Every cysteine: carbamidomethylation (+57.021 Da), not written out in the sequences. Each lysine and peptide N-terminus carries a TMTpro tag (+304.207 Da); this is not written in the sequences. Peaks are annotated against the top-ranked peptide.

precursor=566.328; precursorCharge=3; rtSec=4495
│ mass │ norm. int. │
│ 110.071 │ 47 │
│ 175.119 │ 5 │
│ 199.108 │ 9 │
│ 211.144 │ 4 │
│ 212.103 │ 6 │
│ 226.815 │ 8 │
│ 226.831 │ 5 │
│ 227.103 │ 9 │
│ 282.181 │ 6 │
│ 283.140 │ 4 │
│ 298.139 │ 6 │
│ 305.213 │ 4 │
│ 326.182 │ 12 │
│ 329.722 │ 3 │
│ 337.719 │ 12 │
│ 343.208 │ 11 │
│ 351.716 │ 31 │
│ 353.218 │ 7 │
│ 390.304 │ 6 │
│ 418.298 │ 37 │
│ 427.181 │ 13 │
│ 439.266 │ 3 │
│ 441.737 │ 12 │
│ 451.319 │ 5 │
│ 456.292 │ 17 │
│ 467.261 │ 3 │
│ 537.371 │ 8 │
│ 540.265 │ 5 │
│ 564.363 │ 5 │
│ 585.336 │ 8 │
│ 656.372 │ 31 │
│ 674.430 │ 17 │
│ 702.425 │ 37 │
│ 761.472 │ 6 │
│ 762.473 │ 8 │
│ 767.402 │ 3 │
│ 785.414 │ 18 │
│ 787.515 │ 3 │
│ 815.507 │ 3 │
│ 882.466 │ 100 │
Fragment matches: [(175.119, "y1"), (343.208, "y3"), (456.292, "y4"), (585.336, "y5"), (656.372, "y6"), (785.414, "y7"), (882.466, "y8"), (441.737, "y8++"), (418.298, "b1"), (702.425, "b3"), (351.716, "b3++"), (815.507, "b4"), (326.182, "y3-NH3"), (439.266, "y4-NH3"), (767.402, "y7-H2O"), (390.304, "a1"), (537.371, "a2"), (674.430, "a3"), (787.515, "a4"), (199.108, "internal-PE-CO"), (211.144, "internal-IP"), (227.103, "internal-PE"), (282.181, "internal-IPA"), (298.139, "internal-PEA"), (427.181, "internal-PEAE"), (540.265, "internal-PEAEI"), (110.071, "immonium H"), (305.213, "cleaved tag")]
Assignment: LFHIPEAEIPAR
Chance of being right: 99%
Molecular formula: C73[13C]7H126N18[15N]2O20; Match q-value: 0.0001; Order not shown by the fragments: F2-H3, P10-A11

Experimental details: Digestion: trypsin. Mass spectrometer used: Orbitrap Fusion Lumos.